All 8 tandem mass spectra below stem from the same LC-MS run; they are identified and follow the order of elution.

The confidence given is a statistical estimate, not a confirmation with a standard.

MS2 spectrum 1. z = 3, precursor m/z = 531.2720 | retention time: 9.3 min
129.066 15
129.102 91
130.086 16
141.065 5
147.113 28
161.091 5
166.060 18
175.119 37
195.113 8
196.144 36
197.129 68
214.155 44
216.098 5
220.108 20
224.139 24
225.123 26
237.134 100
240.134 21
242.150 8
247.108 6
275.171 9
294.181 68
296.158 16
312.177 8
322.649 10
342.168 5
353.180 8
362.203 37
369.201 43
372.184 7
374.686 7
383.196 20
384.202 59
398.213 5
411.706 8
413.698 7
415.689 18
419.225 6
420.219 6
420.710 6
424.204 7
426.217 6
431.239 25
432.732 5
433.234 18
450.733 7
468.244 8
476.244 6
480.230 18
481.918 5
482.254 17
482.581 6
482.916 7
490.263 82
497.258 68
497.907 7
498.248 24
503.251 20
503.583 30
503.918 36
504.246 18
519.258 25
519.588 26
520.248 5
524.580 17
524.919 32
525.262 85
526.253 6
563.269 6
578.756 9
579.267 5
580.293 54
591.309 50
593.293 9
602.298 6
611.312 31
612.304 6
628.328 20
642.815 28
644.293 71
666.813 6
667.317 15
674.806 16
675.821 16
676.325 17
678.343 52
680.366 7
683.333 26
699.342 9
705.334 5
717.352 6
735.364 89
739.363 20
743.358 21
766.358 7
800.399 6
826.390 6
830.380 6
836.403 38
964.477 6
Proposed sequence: QLEKEQTGSTGASGAK (confidence 90%)
Species: Nasonia vitripennis
Ions assigned:
- y1, 147.113
- y3, 275.171
- y4, 362.203
- y5, 433.234
- y6, 490.263
- y7, 591.309
- y7(2+), 296.158
- y8, 678.343
- y9, 735.364
- y10, 836.403
- y11, 964.477
- y13(2+), 611.312
- y14(2+), 675.821
- b2, 242.150
- b5, 628.328
- b11(2+), 580.293
- y1-H2O, 129.102
- y1-NH3, 130.086
- y9-H2O, 717.352
- y13-H2O(2+), 602.298
- y14-H2O(2+), 666.813
- y14-NH3(2+), 667.317
- b2-H2O, 224.139
- b2-NH3, 225.123
- b3-H2O, 353.180
- b4-NH3, 482.254
- b6-NH3, 739.363
- b7-H2O(2+), 420.219
- b7-NH3(2+), 420.710
- a2, 214.155
- p-H2O(3+), 525.262
- int. GAS, 216.098
- y14(2+)+i, 676.325
Likely also present: QLKDSQM(ox)VM(ox)QGHR, 3+, precursor 530.59. Ions: y1 175.119, y2 312.177, y3 369.201, y4 497.258, y5 644.293, y6 743.358

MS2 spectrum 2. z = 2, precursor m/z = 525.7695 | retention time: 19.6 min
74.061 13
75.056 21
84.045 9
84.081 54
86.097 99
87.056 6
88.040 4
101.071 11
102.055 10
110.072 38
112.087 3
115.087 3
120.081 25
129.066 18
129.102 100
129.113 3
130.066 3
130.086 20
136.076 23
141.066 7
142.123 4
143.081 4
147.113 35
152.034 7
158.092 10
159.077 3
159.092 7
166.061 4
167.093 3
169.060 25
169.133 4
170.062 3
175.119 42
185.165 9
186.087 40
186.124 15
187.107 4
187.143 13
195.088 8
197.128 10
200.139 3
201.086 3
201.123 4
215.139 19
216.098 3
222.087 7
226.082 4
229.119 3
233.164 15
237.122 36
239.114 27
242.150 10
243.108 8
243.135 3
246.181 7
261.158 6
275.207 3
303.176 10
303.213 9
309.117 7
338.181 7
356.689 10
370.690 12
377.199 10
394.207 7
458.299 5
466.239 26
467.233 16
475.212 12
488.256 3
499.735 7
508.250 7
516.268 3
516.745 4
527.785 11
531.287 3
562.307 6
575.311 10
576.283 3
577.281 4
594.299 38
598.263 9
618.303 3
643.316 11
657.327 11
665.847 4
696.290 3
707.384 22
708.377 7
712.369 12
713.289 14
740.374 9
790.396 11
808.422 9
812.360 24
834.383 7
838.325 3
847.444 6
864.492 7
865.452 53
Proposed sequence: GQGTIQYQR (confidence 99%)
Ions assigned:
- y1, 175.119
- y2, 303.176
- y3, 466.239
- y4, 594.299
- y5, 707.384
- y6, 808.422
- y7, 865.452
- b2, 186.087
- b3, 243.108
- y7-H2O, 847.444
- y8-H2O(2+), 488.256
- b2-NH3, 169.060
- b3-NH3, 226.082
- a2, 158.092
- imm(T), 74.061
- imm(Q-NH3), 84.045
- imm(L/I), 86.097
- imm(Q), 101.071
- imm(R-NH3), 112.087
- imm(R), 129.113
- imm(Y), 136.076
- b2-NH3+i, 170.062

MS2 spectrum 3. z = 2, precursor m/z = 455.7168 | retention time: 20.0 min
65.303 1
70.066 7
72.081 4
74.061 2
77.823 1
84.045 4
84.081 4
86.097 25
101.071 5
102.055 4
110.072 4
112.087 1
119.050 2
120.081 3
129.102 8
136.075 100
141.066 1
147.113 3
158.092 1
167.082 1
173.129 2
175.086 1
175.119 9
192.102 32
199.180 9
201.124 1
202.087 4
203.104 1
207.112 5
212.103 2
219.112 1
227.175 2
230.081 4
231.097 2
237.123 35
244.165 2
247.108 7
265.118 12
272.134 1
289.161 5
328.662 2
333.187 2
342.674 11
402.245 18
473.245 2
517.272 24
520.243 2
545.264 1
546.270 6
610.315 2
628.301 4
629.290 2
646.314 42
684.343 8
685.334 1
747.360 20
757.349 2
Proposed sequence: YTEDLNR (confidence 99%)
Ions assigned:
- y1, 175.119
- y2, 289.161
- y3, 402.245
- y4, 517.272
- y5, 646.314
- y6, 747.360
- b2, 265.118
- y1-NH3, 158.092
- y2-NH3, 272.134
- y5-H2O, 628.301
- y5-NH3, 629.290
- b2-H2O, 247.108
- a2, 237.123
- int. TE-CO, 203.104
- int. TE, 231.097
- imm(T), 74.061
- imm(E-H2O), 84.045
- imm(L/I), 86.097
- imm(E), 102.055
- imm(R-NH3), 112.087
- imm(Y), 136.075

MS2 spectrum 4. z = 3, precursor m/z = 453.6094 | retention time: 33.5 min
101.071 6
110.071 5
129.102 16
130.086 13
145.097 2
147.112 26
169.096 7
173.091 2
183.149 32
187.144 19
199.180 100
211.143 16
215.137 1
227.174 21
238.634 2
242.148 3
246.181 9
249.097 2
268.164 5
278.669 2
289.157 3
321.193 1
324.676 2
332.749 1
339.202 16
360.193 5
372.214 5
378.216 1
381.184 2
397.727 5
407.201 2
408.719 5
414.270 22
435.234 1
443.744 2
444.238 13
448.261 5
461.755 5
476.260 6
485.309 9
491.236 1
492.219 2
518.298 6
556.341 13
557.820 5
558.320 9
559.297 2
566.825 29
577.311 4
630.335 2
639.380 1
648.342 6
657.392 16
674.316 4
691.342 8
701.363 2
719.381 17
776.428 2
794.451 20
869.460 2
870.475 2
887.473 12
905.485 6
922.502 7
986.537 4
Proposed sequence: IIPIQHTAAPAVK (confidence 99%)
Species: Nasonia vitripennis
Ions assigned:
- y1, 147.112
- y2, 246.181
- y4, 414.270
- y5, 485.309
- y6, 556.341
- y7, 657.392
- y8, 794.451
- y8(2+), 397.727
- y9, 922.502
- y9(2+), 461.755
- y10(2+), 518.298
- y11(2+), 566.825
- b2, 227.174
- y1-H2O, 129.102
- y1-NH3, 130.086
- y7-H2O, 639.380
- y8-H2O, 776.428
- y9-NH3, 905.485
- y11-H2O(2+), 557.820
- y11-NH3(2+), 558.320
- a2, 199.180
- int. TA-CO, 145.097
- int. AP, 169.096
- int. TA, 173.091
- int. IP-CO, 183.149
- int. IP, 211.143
- int. IQ, 242.148
- int. PAV, 268.164
- int. PIQ, 339.202
- int. HTAA, 381.184
- int. PIQH, 476.260
- int. PIQHT, 577.311
- int. PIQHTA, 648.342
- imm(Q), 101.071
- imm(H), 110.071

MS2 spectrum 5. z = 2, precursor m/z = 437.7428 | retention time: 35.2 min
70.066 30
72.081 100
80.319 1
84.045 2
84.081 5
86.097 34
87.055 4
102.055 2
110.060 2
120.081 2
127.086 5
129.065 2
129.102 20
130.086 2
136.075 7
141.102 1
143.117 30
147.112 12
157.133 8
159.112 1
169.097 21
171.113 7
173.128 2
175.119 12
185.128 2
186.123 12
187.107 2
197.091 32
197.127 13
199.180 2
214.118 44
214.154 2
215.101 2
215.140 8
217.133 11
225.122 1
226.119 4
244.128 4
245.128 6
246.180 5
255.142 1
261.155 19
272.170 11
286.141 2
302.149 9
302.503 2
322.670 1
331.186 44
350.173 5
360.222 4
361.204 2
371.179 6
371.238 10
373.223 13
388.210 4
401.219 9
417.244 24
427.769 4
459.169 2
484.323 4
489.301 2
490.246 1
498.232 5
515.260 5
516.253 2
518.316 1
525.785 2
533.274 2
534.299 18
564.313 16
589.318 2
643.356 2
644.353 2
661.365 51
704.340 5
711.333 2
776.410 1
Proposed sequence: VNPFGVNK (confidence 99%)
Species: Nasonia vitripennis
Ions assigned:
- y1, 147.112
- y2, 261.155
- y3, 360.222
- y4, 417.244
- y5, 564.313
- y6, 661.365
- y6(2+), 331.186
- y7(2+), 388.210
- b2, 214.118
- b5, 515.260
- y1-H2O, 129.102
- y1-NH3, 130.086
- y2-NH3, 244.128
- y6-NH3(2+), 322.670
- b2-NH3, 197.091
- b5-NH3, 498.232
- a2, 186.123
- int. PF-CO, 217.133
- int. PF, 245.128
- int. PFG, 302.149
- int. PFGV, 401.219
- imm(P), 70.066
- imm(V), 72.081
- imm(K-NH3), 84.081
- imm(N), 87.055
- imm(F), 120.081

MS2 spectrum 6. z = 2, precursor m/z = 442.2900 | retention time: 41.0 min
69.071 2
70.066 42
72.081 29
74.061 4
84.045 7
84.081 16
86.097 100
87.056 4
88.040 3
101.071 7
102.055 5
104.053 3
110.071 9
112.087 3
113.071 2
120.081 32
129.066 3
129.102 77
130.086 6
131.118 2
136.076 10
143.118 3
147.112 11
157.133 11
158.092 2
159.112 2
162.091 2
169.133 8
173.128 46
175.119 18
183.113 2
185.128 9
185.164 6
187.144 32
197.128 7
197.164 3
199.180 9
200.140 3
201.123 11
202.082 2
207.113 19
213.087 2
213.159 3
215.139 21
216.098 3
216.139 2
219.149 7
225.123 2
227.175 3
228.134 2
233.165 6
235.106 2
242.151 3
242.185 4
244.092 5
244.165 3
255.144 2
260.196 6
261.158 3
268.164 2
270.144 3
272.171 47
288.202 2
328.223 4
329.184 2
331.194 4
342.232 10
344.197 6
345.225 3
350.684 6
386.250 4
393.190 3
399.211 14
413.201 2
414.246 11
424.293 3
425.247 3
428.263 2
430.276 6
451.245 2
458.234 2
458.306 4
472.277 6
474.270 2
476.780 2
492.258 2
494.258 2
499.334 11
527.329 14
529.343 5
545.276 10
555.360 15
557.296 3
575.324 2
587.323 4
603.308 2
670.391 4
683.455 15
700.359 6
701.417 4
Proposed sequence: SIKIPGIR (confidence 95%)
Species: Nasonia vitripennis
Ions assigned:
- y1, 175.119
- y2, 288.202
- y3, 345.225
- y5, 555.360
- y6, 683.455
- y6(2+), 342.232
- b2, 201.123
- y1-NH3, 158.092
- y4-NH3, 425.247
- b2-H2O, 183.113
- b4-H2O, 424.293
- a2, 173.128
- int. IPG, 268.164
- imm(P), 70.066
- imm(K-NH3), 84.081
- imm(L/I), 86.097
- imm(R-NH3), 112.087

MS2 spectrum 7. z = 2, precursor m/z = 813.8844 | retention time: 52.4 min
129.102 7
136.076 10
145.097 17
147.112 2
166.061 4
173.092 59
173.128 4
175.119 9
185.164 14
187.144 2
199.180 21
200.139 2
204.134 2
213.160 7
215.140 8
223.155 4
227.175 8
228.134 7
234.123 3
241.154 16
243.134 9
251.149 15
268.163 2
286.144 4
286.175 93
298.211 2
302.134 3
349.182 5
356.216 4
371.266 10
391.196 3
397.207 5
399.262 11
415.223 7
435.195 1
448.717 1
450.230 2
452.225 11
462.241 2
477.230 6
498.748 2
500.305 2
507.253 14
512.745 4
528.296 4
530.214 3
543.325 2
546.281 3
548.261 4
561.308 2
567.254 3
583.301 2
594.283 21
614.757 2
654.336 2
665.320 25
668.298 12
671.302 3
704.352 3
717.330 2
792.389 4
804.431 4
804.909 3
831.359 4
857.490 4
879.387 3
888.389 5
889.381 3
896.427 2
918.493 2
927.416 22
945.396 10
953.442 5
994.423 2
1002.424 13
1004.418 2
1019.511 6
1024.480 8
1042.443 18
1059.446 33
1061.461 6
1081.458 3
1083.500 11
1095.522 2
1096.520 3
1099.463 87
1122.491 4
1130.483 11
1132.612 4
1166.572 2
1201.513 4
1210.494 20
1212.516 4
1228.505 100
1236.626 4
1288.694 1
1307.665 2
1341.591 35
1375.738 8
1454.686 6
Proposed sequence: TALIEGDDFASGTSSR (confidence 99%)
Species: Nasonia vitripennis
Ions assigned:
- y1, 175.119
- y3, 349.182
- y4, 450.230
- y5, 507.253
- y6, 594.283
- y7, 665.320
- y9, 927.416
- y10, 1042.443
- y11, 1099.463
- y12, 1228.505
- y12(2+), 614.757
- y13, 1341.591
- y13(2+), 671.302
- y14, 1454.686
- b2, 173.092
- b3, 286.175
- b4, 399.262
- y11-H2O, 1081.458
- y12-H2O, 1210.494
- b3-H2O, 268.163
- a2, 145.097
- a4, 371.266
- int. LI-CO, 199.180
- int. IE-CO, 215.140
- int. LI, 227.175
- int. IE, 243.134
- int. ALI, 298.211
- int. LIE, 356.216
Likely also present: VLPIHNVGYDGAAAGGGGYTDYNR, 3+, precursor 813.06. Ions: b2 213.160, y3 452.225, y4 567.254, y5 668.298, y6 831.359, y7 888.389, y9 1002.424, y10 1059.446, y11 1130.483, b13 1307.665

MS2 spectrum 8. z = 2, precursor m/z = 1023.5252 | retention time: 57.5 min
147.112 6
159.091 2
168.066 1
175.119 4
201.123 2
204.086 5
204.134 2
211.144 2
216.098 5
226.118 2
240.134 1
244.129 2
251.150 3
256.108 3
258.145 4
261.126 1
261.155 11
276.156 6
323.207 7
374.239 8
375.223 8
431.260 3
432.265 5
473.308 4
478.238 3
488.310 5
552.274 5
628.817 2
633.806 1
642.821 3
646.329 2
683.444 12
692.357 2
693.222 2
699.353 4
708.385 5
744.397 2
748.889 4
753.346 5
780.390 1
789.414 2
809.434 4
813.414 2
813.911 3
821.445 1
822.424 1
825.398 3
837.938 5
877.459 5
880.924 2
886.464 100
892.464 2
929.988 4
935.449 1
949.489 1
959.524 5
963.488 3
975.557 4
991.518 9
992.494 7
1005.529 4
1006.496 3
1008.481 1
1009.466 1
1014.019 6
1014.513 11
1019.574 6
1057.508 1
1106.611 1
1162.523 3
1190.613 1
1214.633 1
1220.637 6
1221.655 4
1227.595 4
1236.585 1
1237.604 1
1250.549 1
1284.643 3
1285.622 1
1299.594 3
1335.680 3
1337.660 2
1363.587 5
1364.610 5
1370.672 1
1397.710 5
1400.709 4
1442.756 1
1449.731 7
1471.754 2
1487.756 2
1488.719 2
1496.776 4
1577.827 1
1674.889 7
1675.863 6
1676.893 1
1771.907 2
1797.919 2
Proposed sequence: ALDKM(ox)AGEC(cam)EEIPIVIGGK (confidence 90%)
Species: Nasonia vitripennis
Ions assigned:
- y1, 147.112
- y2, 204.134
- y3, 261.155
- y4, 374.239
- y5, 473.308
- y7, 683.444
- y11, 1214.633
- y13, 1400.709
- y14, 1471.754
- b6, 646.329
- b12, 1363.587
- y3-NH3, 244.129
- b12-CH4SO, 1299.594
- p-CH4SO(2+), 991.518
- p-H2O(2+), 1014.513
Likely also present: WSPPKNDGGSPITGYIVEK, 2+, precursor 1023.02. Ions: y2 276.156, y3 375.223, y4 488.310, y9 1019.574, y10 1106.611, y13 1335.680

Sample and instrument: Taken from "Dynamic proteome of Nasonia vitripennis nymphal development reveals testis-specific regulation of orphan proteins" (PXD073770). The biological source of the sample is Nasonia vitripennis. Tissues crushed in liquid nitrogen, lysed in PBS with 0.1% SDS and protease inhibitors; 15 µg short-run SDS-PAGE, single band in-gel reduced, alkylated, trypsin-digested; label-free nanoLC-MS/MS on Q Exactive HF. Peptides were produced with trypsin as the protease. Acquisition was done on Q Exactive HF.